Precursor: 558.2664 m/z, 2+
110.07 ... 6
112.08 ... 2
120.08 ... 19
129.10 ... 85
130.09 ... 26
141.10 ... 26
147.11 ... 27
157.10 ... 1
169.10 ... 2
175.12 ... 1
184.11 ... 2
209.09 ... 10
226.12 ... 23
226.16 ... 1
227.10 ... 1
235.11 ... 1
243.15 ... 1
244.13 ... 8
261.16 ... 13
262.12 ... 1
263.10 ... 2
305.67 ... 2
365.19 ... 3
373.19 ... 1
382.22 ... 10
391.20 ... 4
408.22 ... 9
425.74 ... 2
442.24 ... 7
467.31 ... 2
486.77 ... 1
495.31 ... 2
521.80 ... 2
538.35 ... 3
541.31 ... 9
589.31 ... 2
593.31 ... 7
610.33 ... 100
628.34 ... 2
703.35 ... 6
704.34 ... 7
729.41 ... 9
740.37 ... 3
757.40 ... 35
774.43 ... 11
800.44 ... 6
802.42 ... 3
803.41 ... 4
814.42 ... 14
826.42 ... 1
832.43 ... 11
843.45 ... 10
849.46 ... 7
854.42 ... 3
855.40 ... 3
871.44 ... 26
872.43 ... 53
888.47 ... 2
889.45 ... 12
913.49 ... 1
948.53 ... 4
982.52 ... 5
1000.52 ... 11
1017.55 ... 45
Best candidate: S[Phospho]VGRLDFNK [0.99]
Modified residues: phosphorylation on S1
Elemental formula: C45H75N14O17P
Explained intensity: 61%
Cleavages seen: 5 of 8
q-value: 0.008
Observed mass: 1114.518 Da
Order not fixed by the main ion series: G3-D6
Fragment assignments: 610.33: b6-H3PO4+; 129.10: y1-H2O+; 757.40: b7-H3PO4+; 147.11: y1+; 871.44: b8-H3PO4+; 130.09: y1-NH3+; 226.12: b3-H3PO4+; 120.08: immonium F; 261.16: y2+; 832.43: y7-NH3+; 774.43: y6-H2O+; 382.22: b4-H3PO4+; 408.22: y3+; 244.13: y2-NH3+; 849.46: y7+; 442.24: int(GRLD); 948.53: y8+; 391.20: y3-NH3+; 169.10: b2-H3PO4+; 495.31: b5-H3PO4+; 305.67: b6-H3PO4++; 263.10: int(DF); 262.12: int(FN); 235.11: int(DF-CO); 243.15: y2-H2O+; 157.10: int(VG)

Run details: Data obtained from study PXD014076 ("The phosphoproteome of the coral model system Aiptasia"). Species of origin: Exaiptasia diaphana. Experimental condition: material: whole anemones; extract: TiO2 phosphopeptide enrichment after high pH fractionation. The peptides come from proteins digested with trypsin. Peaks come from MaxQuant's processed lists, in which most multiply charged fragments are given as 1+.